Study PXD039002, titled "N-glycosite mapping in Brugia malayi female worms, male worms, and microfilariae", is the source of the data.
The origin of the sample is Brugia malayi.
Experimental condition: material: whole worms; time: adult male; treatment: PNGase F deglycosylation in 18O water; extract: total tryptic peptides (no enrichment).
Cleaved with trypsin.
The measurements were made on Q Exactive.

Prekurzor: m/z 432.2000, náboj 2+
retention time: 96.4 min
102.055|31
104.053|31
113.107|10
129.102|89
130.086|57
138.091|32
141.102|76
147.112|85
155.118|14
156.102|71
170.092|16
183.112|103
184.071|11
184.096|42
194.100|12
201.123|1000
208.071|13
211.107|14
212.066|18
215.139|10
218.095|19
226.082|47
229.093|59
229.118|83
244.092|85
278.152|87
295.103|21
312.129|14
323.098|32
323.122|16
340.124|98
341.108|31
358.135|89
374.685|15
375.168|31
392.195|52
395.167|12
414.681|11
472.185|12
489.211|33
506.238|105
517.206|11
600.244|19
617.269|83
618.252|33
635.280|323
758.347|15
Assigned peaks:
147.112 y(1)
278.152 y(2)
392.195 y(3)
506.238 y(4)
635.280 y(5)
374.685 y(6)^2+
229.118 b(2)
129.102 y(1)-18
130.086 y(1)-17
375.168 y(3)-17
489.211 y(4)-17
617.269 y(5)-18
618.252 y(5)-17
211.107 b(2)-18
201.123 a(2)
226.082 int. EN-18
229.093 int. NN
244.092 int. EN
340.124 int. ENN-18
358.135 int. ENN
102.055 imm E
104.053 imm M
Proposed sequence: DLENNMK
Confidence in the match: 99%
Modified residues: none
Chemical formula: C34H58N10O14S
Calculated monoisotopic mass: 862.3855 Da
Error: -0.0 ppm
Matched intensity: 80%
Cleavages seen: 6 of 6
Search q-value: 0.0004
Measured neutral mass: 862.385 Da
Stretches of unproven order: none